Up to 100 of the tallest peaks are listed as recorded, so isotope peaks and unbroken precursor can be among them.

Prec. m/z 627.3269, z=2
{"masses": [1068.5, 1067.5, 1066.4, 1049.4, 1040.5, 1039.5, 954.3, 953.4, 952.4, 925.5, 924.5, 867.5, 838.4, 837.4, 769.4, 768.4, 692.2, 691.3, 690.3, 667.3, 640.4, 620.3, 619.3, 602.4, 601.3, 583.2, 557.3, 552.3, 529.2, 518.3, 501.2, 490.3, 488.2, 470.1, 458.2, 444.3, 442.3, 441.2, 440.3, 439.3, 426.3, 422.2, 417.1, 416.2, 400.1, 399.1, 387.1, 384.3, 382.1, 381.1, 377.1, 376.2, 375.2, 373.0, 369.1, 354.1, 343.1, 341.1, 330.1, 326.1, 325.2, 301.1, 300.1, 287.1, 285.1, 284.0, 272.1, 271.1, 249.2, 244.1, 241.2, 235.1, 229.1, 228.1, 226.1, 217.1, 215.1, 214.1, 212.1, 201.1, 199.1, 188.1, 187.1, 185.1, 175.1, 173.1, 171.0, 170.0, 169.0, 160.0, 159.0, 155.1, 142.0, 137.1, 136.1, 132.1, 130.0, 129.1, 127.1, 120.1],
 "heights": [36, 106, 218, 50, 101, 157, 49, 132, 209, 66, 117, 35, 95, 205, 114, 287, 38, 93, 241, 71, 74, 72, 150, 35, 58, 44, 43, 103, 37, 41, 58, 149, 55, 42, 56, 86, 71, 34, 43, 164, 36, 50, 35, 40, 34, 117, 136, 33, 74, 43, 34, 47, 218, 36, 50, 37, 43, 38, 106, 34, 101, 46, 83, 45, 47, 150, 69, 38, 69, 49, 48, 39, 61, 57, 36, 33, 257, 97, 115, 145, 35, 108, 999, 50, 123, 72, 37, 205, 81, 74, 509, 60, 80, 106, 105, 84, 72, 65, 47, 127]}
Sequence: DVDGVTDINLGK[Label:13C(6)15N(2)] (firm)
Modified residues: a heavy SILAC label on K12 | Theoretical neutral mass: 1252.6390 Da | Precursor mass error: +0.2 ppm | Share of listed intensity explained: 34% | Bond coverage: 10 of 11 | Species: Homo sapiens | Order not fixed by the main ion series: D1-V2
Identified fragments:
y1-18 137.1
y1 155.1
a2 187.1
y2 212.1
b2 215.1
y3 325.2
b3 330.1
b4-18 369.1
b4 387.1
y4-17 422.2
y4 439.3
y4 isotope 440.3
a5 458.2
y5 552.3
y6 667.3
y7 768.4
y7 isotope 769.4
y8 867.5
y9 924.5
y9 isotope 925.5
y10 1039.5
y10 isotope 1040.5

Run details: Organism: Homo sapiens. Instrument = Orbitrap Fusion. Fragments were measured at unit resolution, so match them within 0.5 m/z.